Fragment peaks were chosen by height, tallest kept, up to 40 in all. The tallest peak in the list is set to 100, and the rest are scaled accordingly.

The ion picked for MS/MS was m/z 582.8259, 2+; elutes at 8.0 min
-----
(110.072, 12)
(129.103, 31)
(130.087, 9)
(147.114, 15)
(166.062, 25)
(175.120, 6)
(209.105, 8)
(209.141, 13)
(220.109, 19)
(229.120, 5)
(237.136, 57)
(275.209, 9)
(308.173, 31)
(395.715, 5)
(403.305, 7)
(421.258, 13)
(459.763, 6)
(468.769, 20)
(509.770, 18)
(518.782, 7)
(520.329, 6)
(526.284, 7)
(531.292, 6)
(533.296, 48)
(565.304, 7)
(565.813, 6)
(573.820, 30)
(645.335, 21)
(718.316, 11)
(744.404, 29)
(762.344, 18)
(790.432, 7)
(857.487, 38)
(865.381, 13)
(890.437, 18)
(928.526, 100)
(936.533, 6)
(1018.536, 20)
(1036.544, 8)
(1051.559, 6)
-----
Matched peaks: Imm-H at 110.072, y1 at 175.120, HA internal at 209.105, a2 at 209.141, b2 at 237.136, b3 at 308.173, b4 at 421.258, b5 at 520.329, y5 at 531.292, y10 2+ at 533.296, precursor-H2O 2+ at 573.820, y6 at 645.335, y7 at 744.404, y8 at 857.487, y9 at 928.526
Suggested sequence: VHALVNGTPTR
Assignment confidence: 90%
Modified residues: none; Formula: C50H85N17O15; Monoisotopic mass: 1163.6411 Da; Bond coverage: 7 of 10; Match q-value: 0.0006; Protein match: Large ribosomal subunit protein bL28 (rpmB, A0A8S0Y022); Location: 36-46; Species: Acididesulfobacillus acetoxydans; Observed mass: 1163.637 Da; Residues the ladder does not order: G7-T10

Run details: The sample under study is from Acididesulfobacillus acetoxydans. Sample details: strain: DSM 29876; material: cells; medium: anoxic basal medium with glycerol and yeast extract; time: mid-exponential phase; treatment: nitrate as electron acceptor (20 mM nitrate). The proteins underwent trypsin digestion. Spectra from Orbitrap Exploris 480, fragmentation method HCD.